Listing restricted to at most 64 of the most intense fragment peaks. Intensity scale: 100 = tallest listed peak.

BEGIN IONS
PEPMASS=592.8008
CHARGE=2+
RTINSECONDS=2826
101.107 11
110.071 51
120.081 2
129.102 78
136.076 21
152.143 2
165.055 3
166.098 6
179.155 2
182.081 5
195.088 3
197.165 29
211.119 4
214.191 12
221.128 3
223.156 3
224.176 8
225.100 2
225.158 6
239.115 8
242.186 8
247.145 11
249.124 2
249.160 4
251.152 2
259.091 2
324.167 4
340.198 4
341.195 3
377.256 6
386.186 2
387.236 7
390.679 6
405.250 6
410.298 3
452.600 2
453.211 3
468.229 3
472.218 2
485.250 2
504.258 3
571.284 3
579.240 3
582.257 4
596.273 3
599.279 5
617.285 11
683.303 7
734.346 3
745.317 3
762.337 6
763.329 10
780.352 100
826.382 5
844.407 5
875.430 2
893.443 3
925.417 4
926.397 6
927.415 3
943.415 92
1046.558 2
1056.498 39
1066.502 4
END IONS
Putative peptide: KIYPSREEY 0.99
Mods: none | Formula: C54H81N13O17 | Monoisotopic mass: 1183.5873 Da | Precursor mass error: -0.2 ppm | Share of listed intensity explained: 57% | Protein's organism: Homo sapiens
Identified fragments: 182.08 (y1); 596.27 (y4); 683.30 (y5); 780.35 (y6); 390.68 (y6²⁺); 943.42 (y7); 472.22 (y7²⁺); 1056.50 (y8); 242.19 (b2); 405.25 (b3); 579.24 (y4-NH3); 762.34 (y6-H2O); 763.33 (y6-NH3); 925.42 (y7-H2O); 926.40 (y7-NH3); 224.18 (b2-H2O); 225.16 (b2-NH3); 387.24 (b3-H2O); 101.11 (a1); 214.19 (a2); 377.26 (a3); 259.09 (internal EE); 341.20 (internal PSR); 504.26 (internal YPSR); 599.28 (internal PSREE); 136.08 (immonium Y)

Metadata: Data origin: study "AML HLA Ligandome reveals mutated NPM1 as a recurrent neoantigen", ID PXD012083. Derived from Homo sapiens. Experimental condition: material: peripheral blood mononuclear cells; clinical group: acute myeloid leukemia; extract: HLA-bound peptides (immunoprecipitation). Keep in mind that nobody digested this sample with a protease before measuring it. The spectra were recorded with HCD fragmentation.